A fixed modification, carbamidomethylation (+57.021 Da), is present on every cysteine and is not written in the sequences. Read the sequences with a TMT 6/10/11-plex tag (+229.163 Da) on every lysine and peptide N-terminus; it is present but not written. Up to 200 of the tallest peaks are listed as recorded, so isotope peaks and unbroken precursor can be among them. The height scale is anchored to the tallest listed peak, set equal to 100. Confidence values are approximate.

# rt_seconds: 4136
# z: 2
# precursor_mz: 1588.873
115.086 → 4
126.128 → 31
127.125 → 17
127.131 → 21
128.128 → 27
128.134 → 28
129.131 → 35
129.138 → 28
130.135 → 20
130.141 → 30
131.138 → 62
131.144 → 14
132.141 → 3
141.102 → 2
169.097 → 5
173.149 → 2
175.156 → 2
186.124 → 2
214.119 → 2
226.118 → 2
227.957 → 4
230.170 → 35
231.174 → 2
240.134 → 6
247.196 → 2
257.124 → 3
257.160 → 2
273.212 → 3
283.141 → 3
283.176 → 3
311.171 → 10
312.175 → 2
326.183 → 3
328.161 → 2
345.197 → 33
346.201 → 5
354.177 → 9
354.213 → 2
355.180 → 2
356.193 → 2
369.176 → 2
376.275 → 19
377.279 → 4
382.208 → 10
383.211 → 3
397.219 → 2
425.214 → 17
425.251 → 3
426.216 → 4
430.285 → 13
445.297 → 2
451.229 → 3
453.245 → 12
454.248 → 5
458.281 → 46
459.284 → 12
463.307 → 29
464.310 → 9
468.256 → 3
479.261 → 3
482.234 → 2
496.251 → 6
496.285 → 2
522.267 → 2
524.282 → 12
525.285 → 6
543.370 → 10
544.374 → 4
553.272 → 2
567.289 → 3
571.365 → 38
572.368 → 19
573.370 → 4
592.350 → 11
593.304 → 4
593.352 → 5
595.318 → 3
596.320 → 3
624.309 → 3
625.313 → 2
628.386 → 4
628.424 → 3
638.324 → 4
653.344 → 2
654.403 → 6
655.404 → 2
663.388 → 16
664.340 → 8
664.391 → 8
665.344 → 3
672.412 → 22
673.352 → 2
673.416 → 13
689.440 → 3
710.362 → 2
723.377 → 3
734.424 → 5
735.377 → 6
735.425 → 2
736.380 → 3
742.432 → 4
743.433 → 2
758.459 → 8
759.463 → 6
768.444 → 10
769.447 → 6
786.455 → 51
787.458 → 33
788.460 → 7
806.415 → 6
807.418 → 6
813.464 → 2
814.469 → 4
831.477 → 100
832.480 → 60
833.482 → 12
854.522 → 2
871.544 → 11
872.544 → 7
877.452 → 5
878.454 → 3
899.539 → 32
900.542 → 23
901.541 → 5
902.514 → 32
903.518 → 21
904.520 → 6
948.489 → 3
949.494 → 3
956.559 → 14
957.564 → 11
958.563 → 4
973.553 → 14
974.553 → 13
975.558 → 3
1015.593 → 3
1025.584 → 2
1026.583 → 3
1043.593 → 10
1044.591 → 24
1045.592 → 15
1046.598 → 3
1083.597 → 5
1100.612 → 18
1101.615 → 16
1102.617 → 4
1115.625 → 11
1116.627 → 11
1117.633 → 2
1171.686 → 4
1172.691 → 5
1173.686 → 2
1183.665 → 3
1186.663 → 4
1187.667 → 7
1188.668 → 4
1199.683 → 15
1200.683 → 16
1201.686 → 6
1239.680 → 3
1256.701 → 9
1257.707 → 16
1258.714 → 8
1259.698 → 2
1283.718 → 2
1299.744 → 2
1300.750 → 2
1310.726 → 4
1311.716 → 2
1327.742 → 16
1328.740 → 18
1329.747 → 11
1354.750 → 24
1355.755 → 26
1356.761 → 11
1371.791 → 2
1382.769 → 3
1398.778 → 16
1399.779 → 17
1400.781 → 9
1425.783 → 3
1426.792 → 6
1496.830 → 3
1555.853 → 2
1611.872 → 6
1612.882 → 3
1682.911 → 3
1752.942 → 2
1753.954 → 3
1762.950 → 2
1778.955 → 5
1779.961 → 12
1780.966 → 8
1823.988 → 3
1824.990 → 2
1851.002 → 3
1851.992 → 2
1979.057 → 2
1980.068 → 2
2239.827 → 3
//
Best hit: DLITNIGSGVGAAPAGGAAPAAAAAAPAAESK
P(correct): 99%
Elemental formula: C132[13C]8H232N36[15N]2O45; Theoretical neutral mass: 3175.7243 Da; Intensity explained: 86%; Bonds covered: 28 of 31; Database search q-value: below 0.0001; Protein match: Large ribosomal subunit protein P1 (RpLP1, P08570); Protein positions: 58-89; Organism: Drosophila melanogaster; Precursor neutral mass: 3175.731 Da; Residues the ladder does not order: P14-G17
Identified fragments: 376.28 [y1] | 463.31 [y2] | 592.35 [y3] | 663.39 [y4] | 734.42 [y5] | 831.48 [y6] | 902.51 [y7] | 973.55 [y8] | 1044.59 [y9] | 1115.63 [y10] | 1186.66 [y11] | 1257.71 [y12] | 1354.75 [y13] | 1425.78 [y14] | 1496.83 [y15] | 1778.96 [y19] | 345.20 [b1] | 458.28 [b2] | 571.37 [b3] | 672.41 [b4] | 786.46 [b5] | 899.54 [b6] | 956.56 [b7] | 1043.59 [b8] | 1100.61 [b9] | 1199.68 [b10] | 1256.70 [b11] | 1327.74 [b12] | 1398.78 [b13] | 445.30 [y2-H2O] | 813.46 [y6-H2O] | 654.40 [b4-H2O] | 768.44 [b5-H2O] | 1025.58 [b8-H2O] | 1083.60 [b9-NH3] | 1239.68 [b11-NH3] | 1310.73 [b12-NH3] | 430.29 [a2] | 543.37 [a3] | 758.46 [a5] | 871.54 [a6] | 1015.59 [a8] | 1171.69 [a10] | 1299.74 [a12] | 141.10 [internal AP-CO] | 169.10 [internal AP] | 214.12 [internal GVG] | 226.12 [internal PAG] | 240.13 [internal AAP] | 257.12 [internal AGGA] | 283.14 [internal PAGG] | 311.17 [internal AAPA] | 354.18 [internal PAGGA] | 369.18 [internal PAAE] | 382.21 [internal PAAAA] | 425.21 [internal PAGGAA] | 453.25 [internal PAAAAA] | 230.17 [cleaved tag] | 126.13 [reporter ion] | 127.13 [reporter ion] | 127.13 [reporter ion] | 128.13 [reporter ion] | 128.13 [reporter ion] | 129.13 [reporter ion] | 129.14 [reporter ion] | 130.14 [reporter ion] | 130.14 [reporter ion] | 131.14 [reporter ion] | 131.14 [reporter ion] | 132.14 [reporter ion iso1] | 231.17 [cleaved tag iso1] | 312.18 [internal AAPA iso1] | 346.20 [b1 iso1] | 355.18 [internal PAGGA iso1] | 377.28 [y1 iso1] | 383.21 [internal PAAAA iso1] | 426.22 [internal PAGGAA iso1] | 454.25 [internal PAAAAA iso1] | 459.28 [b2 iso1] | 464.31 [y2 iso1] | 544.37 [a3 iso1] | 572.37 [b3 iso1] | 573.37 [b3 iso2] | 593.35 [y3 iso1] | 655.40 [b4-H2O iso1] | 664.39 [y4 iso1] | 673.42 [b4 iso1] | 735.43 [y5 iso1] | 759.46 [a5 iso1] | 769.45 [b5-H2O iso1] | 787.46 [b5 iso1] | 788.46 [b5 iso2] | 832.48 [y6 iso1] | 833.48 [y6 iso2] | 872.54 [a6 iso1] | 900.54 [b6 iso1] | 901.54 [b6 iso2] | 903.52 [y7 iso1] | 904.52 [y7 iso2] | 957.56 [b7 iso1] | 958.56 [b7 iso2] | 974.55 [y8 iso1] | 975.56 [y8 iso2] | 1026.58 [b8-H2O iso1] | 1045.59 [y9 iso1] | 1046.60 [y9 iso2] | 1101.62 [b9 iso1] | 1102.62 [b9 iso2] | 1116.63 [y10 iso1] | 1117.63 [y10 iso2] | 1172.69 [a10 iso1] | 1173.69 [a10 iso2] | 1200.68 [b10 iso1] | 1201.69 [b10 iso2] | 1258.71 [y12 iso1] | 1300.75 [a12 iso1] | 1328.74 [b12 iso1] | 1329.75 [b12 iso2] | 1355.76 [y13 iso1] | 1356.76 [y13 iso2] | 1399.78 [b13 iso1] | 1400.78 [b13 iso2]

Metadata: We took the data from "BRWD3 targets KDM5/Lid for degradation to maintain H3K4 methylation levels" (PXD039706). The sample was taken from Drosophila melanogaster. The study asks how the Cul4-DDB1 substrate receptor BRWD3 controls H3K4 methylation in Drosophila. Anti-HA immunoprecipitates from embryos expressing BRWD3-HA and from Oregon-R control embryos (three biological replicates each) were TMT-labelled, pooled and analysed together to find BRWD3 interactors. Conditions of this sample: material: embryos; time: 18-24 h after egg laying; extract: anti-HA immunoprecipitation; mixed conditions: BRWD3-HA IP and Oregon-R control IP, 3 replicates each. The protease used was trypsin. Mass spectrometer Orbitrap Fusion, fragmentation HCD.